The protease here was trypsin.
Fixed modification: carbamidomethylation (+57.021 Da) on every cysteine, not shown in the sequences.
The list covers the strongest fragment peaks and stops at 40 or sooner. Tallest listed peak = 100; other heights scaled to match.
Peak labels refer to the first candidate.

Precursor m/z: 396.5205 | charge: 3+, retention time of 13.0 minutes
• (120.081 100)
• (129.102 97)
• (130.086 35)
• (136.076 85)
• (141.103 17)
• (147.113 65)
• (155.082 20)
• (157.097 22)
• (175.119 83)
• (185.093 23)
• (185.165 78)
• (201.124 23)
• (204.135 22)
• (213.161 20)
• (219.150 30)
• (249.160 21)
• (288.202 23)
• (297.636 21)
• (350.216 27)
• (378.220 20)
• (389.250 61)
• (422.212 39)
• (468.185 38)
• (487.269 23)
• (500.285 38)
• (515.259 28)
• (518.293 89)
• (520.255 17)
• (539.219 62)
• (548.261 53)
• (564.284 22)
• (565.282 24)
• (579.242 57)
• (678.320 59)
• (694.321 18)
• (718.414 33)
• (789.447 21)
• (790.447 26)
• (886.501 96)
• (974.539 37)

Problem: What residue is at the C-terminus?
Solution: R, that is, arginine.

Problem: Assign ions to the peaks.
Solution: 175.12 = y1 +R | 288.20 = y2 +L | 389.25 = y3 +T | 518.29 = y4 +E | 468.19 = b4 | 539.22 = b5 +A | 500.29 = y4-H2O

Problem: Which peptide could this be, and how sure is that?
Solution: SNHEAMETLR
Match confidence: 0.99

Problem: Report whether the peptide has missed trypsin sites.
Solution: Missed sites: 0.

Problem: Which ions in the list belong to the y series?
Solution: y1, y2, y3 and y4.

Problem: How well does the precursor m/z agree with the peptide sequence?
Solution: The m/z calculates to 396.5206, so the error is -0.3 ppm.

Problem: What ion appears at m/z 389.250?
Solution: The identity of the m/z 389.250 peak is y3: the last 3 residues (TLR), charge 1+.